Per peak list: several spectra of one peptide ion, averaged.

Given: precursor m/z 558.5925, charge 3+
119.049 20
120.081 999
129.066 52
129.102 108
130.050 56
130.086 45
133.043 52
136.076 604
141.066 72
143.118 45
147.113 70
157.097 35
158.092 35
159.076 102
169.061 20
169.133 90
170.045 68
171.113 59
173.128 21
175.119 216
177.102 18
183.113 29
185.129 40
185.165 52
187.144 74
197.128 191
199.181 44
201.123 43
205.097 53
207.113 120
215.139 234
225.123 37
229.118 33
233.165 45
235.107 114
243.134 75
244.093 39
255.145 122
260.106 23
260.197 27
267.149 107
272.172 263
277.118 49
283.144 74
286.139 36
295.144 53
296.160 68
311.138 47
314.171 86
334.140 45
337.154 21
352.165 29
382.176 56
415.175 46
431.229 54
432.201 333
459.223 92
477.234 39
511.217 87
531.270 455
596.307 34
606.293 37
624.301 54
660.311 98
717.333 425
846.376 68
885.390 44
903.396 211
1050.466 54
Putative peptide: EIAYFFGEGEVC(+57.02)PR, 0.99
Molecular formula: C76H108N18O23S
Calculated monoisotopic mass: 1672.7555 Da
Share of listed intensity explained: 79%
Bond coverage: 12 of 13
Taxon: Escherichia coli
Order not fixed by the main ion series: E1-I2
Assigned peaks: 120.08 (immonium F) | 133.04 (immonium C(cam)) | 136.08 (immonium Y) | 158.09 (y1-17) | 175.12 (y1) | 177.10 (internal FG-28) | 185.13 (internal IA) | 201.12 (internal EV-28) | 205.10 (internal FG) | 207.11 (internal AY-28) | 215.14 (a2) | 225.12 (b2-18) | 229.12 (internal EV) | 235.11 (internal AY) | 243.13 (b2) | 244.09 (internal GEG) | 255.15 (y2-17) | 260.11 (internal VC(+57.02)) | 267.15 (internal FF-28) | 272.17 (y2) | 283.14 (internal YF-28) | 286.14 (internal GEV) | 295.14 (internal FF) | 296.16 (b3-18) | 311.14 (internal YF) | 314.17 (b3) | 334.14 (internal FGE) | 352.17 (internal FFG) | 382.18 (internal AYF) | 415.18 (y3-17) | 432.20 (y3) | 459.22 (b4-18) | 477.23 (b4) | 531.27 (y4) | 596.31 (a5) | 606.29 (b5-18) | 624.30 (b5) | 660.31 (y5) | 717.33 (y6) | 846.38 (y7) | 885.39 (y8-18) | 903.40 (y8) | 1050.47 (y9)

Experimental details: The sample was obtained from Escherichia coli. Fragmentation by HCD.